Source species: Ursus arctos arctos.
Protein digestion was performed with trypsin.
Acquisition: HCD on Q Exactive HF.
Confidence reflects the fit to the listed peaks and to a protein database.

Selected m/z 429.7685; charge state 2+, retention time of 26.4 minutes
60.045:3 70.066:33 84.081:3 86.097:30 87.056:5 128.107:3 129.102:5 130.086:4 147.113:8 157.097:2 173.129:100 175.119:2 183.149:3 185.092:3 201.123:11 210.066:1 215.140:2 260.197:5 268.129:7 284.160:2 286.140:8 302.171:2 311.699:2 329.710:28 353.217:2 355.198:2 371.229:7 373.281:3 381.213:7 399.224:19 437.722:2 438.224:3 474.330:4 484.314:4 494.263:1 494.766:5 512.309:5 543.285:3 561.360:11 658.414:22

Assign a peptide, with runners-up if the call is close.
SLPSTLIK
Estimated probability: 99%

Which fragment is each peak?
y1 +K 147.113
y2 +I 260.197
y3 +L 373.281
y4 +T 474.330
y5 +S 561.360
y6 +P 658.414
y6(2+) 329.710
b2 +SL 201.123
y1-H2O 129.102
y1-NH3 130.086
a1 60.045
a2 173.129
internal-PS-CO 157.097
internal-PS 185.092
internal-TL 215.140
internal-PST-H2O 268.129
internal-STL-H2O 284.160
internal-PST 286.140
internal-STL 302.171
internal-LPST 399.224
internal-PSTLI 512.309
imm P 70.066
imm K-NH3 84.081
imm L/I 86.097